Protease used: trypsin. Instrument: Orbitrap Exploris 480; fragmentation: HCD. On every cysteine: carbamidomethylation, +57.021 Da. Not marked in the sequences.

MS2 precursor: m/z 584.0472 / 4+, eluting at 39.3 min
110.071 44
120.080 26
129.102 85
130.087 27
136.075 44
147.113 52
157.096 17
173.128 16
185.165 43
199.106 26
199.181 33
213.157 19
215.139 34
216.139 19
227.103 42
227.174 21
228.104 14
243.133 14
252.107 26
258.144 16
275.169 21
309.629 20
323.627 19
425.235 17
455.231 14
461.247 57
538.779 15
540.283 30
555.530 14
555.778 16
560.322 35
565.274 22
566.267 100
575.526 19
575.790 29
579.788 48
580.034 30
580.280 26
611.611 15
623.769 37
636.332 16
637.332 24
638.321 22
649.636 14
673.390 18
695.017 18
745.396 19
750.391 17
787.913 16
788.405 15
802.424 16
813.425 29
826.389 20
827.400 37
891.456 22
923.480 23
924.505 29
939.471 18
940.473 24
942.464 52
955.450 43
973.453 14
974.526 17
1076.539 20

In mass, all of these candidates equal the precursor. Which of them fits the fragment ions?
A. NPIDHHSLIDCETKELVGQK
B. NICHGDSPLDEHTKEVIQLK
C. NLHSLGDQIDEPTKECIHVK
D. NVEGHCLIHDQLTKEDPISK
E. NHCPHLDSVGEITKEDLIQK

Answer: E

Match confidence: 0.99
Fragment assignments: 147.11: y1, 275.17: y2, 745.40: y6, 425.24: y11+++, 787.91: y14++, 555.53: y19++++, 252.11: b2, 323.63: b5++, 623.77: b11++, 611.61: b16+++, 973.45: b17++, 129.10: y1-H2O, 130.09: y1-NH3, 258.14: y2-NH3, 579.79: parent-NH3++++, 110.07: immonium H, 555.78: y19++++ 13C, 580.03: parent-NH3++++ 13C, 580.28: parent-NH3++++ 13C2